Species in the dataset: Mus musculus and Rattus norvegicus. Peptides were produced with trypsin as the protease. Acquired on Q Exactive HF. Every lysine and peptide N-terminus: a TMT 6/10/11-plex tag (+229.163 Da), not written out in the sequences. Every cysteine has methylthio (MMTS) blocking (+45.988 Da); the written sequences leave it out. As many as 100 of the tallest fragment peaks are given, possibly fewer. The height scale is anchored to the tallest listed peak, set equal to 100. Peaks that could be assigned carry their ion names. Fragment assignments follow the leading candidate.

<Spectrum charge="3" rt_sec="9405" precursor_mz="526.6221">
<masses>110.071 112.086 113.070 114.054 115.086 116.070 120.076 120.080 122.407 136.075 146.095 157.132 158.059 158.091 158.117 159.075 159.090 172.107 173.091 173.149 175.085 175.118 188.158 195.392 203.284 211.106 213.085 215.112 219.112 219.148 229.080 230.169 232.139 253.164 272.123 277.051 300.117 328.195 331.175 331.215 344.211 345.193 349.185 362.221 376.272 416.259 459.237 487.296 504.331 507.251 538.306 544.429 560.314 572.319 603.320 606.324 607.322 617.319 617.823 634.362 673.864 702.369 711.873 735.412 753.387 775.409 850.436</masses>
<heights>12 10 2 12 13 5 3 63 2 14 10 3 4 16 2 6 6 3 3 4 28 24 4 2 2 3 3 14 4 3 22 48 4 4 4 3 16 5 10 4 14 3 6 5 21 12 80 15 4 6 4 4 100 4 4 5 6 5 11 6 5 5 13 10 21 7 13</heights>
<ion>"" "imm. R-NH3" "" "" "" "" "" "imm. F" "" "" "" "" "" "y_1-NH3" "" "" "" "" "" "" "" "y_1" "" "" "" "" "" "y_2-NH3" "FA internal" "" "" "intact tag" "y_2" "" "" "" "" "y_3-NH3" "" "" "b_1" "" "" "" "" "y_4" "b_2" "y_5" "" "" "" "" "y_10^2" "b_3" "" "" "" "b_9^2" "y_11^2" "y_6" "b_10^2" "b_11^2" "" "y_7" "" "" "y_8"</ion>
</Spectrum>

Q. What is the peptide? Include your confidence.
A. NDLRDTFAALGR
Probability: 0.99
Other contenders: n/a

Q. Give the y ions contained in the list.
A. y1, y2, y4, y5, y6, y7, y8, y10 and y11.

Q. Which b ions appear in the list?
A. b1, b2, b3, b9, b10 and b11.